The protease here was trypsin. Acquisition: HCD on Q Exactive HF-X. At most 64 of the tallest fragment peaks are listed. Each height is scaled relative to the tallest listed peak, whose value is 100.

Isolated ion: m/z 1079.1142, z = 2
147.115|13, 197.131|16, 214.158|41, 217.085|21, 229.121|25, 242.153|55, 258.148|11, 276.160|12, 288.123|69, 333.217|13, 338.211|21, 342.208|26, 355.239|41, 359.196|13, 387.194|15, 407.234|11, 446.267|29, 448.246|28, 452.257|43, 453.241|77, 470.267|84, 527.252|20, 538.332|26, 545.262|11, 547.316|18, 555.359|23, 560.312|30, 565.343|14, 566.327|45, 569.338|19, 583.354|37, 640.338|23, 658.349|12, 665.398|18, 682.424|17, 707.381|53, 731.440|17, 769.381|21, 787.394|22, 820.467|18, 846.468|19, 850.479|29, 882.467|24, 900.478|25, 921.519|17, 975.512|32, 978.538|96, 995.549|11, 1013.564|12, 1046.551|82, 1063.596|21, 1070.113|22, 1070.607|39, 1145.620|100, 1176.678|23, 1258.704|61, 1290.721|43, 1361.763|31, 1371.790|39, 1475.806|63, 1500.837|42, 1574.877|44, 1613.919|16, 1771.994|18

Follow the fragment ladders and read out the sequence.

From precursor m/z 1079.1142 and charge 2+, the neutral mass comes to 2156.214 Da.

y ions in order from the C-terminus, measured from water plus a proton (19.018):
y1 147.115: +128.097 = K
y2 276.160: +129.045 = E
y4 446.267: +170.107 = perhaps A + V, or G + L/I (order unknown)
y5 560.312: +114.045 = N
y6 707.381: +147.069 = F
y7 820.467: +113.086 = L/I
y8 921.519: +101.052 = T
y9 978.538: +57.019 = G
y11 1176.678: +198.140 = perhaps V + V
y12 1290.721: +114.043 = N
y13 1361.763: +71.042 = A
y14 1475.806: +114.043 = N
y15 1574.877: +99.071 = V
MH+ minus the last y ion: 582.34 = a gap (residues unknown)

Take a proton (1.007) as the start and read the b series from the N-terminus:
b2 242.153: +241.146 = perhaps L/I + Q (order unknown)
b3 355.239: +113.086 = L/I
b4 470.267: +115.028 = D
b5 583.354: +113.087 = L/I
b6 682.424: +99.070 = V

So far the sequence reads <gap 241.146>LDLVNAN<gap 198.140>GTLFN<gap 170.107>EK, with masses in place of the unread parts. Each L may be isoleucine.

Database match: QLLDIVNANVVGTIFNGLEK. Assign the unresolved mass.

241.146 = QL (calculated 241.143)
198.140 = VV (calculated 198.137)
170.107 = GL (calculated 170.106)
Its calculated mass is 2156.184 Da, and the precursor gives 2156.214.

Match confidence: 99%
Peak identities:
y1	147.115
a2	214.158
internal LD	229.121
b2	242.153
y2-18	258.148
y2	276.160
b3-17	338.211
internal LLD	342.208
b3	355.239
y4	446.267
b4-18	452.257
b4-17	453.241
b4	470.267
a5	555.359
y5	560.312
b5-18	565.343
b5-17	566.327
b5	583.354
b6-17	665.398
b6	682.424
y6	707.381
y7	820.467
b8-17	850.479
y8	921.519
y9	978.538
b10-17	1063.596
precursor-18(2+)	1070.113
precursor-17(2+)	1070.607
y11	1176.678
y12	1290.721
y13	1361.763
y14	1475.806
y15	1574.877